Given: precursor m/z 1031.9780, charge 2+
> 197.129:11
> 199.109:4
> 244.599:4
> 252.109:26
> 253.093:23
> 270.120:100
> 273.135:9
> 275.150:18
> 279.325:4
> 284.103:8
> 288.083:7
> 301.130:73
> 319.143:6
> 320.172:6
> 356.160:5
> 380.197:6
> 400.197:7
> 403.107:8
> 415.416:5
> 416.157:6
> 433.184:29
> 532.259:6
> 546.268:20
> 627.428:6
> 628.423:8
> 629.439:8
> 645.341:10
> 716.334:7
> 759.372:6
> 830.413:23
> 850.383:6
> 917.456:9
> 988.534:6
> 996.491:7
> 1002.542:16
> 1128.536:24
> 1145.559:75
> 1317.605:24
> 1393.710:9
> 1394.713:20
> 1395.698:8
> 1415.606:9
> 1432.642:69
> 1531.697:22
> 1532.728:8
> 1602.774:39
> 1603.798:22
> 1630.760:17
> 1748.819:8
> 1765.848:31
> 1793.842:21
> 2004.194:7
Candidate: RYPEVNASIDGDDVVYHN, 99%
Mods: none
Molecular formula: C89H131N25O32
Theoretical neutral mass: 2061.9392 Da
Matched intensity: 77%
Cleavages seen: 12 of 17
Measured neutral mass: 2061.941 Da
Order not shown by the fragments: R1-Y2, P3-E4, I9-D10, G11-D12, H17-N18
Marked peaks: 252.11 y(2)-H2O; 253.09 y(2)-NH3; 270.12 y(2); 273.14 int(YH-CO); 288.08 int(DGD); 301.13 int(YH); 320.17 b(2); 400.20 b(3)-NH3; 403.11 int(DGDD); 416.16 y(3)-NH3; 433.18 y(3); 532.26 y(4); 546.27 b(4); 645.34 b(5); 759.37 b(6); 830.41 b(7); 917.46 b(8); 1128.54 b(10)-NH3; 1145.56 b(10); 1317.61 b(12); 1415.61 b(13)-NH3; 1432.64 b(13); 1531.70 b(14); 1602.77 a(15); 1630.76 b(15); 1765.85 a(16); 1793.84 b(16)

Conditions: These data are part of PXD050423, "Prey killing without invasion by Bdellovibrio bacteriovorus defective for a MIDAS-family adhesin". Experimental condition: organism: Escherichia coli prey with Bdellovibrio bacteriovorus predator; strain: B. bacteriovorus HD100 Δbd0875 on E. coli S17-1; material: empty bdelloplasts enriched by Percoll gradient; genotype: predator deletion of bd0875 (MIDAS adhesin). The enzyme used for digestion was trypsin. Tandem mass spectra were obtained on Q Exactive by means of HCD fragmentation.